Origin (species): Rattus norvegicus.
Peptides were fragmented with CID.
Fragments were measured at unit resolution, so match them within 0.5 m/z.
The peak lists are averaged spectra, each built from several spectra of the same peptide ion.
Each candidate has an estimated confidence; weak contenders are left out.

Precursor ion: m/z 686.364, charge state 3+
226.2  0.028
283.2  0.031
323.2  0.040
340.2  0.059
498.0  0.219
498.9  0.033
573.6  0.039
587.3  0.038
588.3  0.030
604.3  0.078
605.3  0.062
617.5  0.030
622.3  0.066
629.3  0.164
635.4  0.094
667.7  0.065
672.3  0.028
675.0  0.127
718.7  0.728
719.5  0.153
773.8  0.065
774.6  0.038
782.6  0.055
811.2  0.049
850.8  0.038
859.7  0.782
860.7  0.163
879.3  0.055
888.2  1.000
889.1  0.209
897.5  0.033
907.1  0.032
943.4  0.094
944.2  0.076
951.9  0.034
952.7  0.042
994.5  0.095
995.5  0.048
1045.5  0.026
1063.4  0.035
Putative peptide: GPQGPGQPSGSLPPKASPQAAK (probable, 90%)
Modifications: none
Chemical formula: C89H145N27O29
Theoretical neutral mass: 2056.0702 Da
From protein: Protein bassoon (Bsn, O88778)
Organism: Rattus norvegicus
Fragment annotation: 283.2 b3; 323.2 b4-NH3; 340.2 b4; 498.0 y10^2; 604.3 b7-H2O; 622.3 b7; 629.3 b14^2 or y20-H2O^3; 635.4 y20^3; 672.3 y7; 718.7 y15^2; 811.2 y17^2; 859.7 y18^2; 888.2 y19^2; 897.5 y9; 943.4 y20-H2O^2 or y20-NH3^2; 994.5 y10; 995.5 y10 M+1; 1045.5 b12-H2O; 1063.4 b12